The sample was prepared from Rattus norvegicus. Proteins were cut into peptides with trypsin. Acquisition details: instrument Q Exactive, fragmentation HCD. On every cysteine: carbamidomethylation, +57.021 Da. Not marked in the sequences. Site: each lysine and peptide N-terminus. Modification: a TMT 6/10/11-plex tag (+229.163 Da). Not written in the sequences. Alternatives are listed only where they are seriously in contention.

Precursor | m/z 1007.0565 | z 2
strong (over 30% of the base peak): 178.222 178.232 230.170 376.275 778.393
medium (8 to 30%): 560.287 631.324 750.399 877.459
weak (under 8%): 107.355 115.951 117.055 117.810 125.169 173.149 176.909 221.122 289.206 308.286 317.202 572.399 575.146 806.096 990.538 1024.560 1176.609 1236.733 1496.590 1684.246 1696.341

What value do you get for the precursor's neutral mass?
Result 2012.098 Da; calc: (m/z − 1.00728) × 2.

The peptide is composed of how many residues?
Residues: 16.

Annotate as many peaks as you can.
376.275 (y1), 317.202 (b1), 560.287 (b4), 631.324 (b5), 778.393 (b6), 877.459 (b7), 990.538 (b8), 1176.609 (b10), 289.206 (a1), 750.399 (a6), 230.170 (cleaved tag)

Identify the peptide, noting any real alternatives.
{"SGGEAFVLGEASGFVK": 0.99}

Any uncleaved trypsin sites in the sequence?
No, none.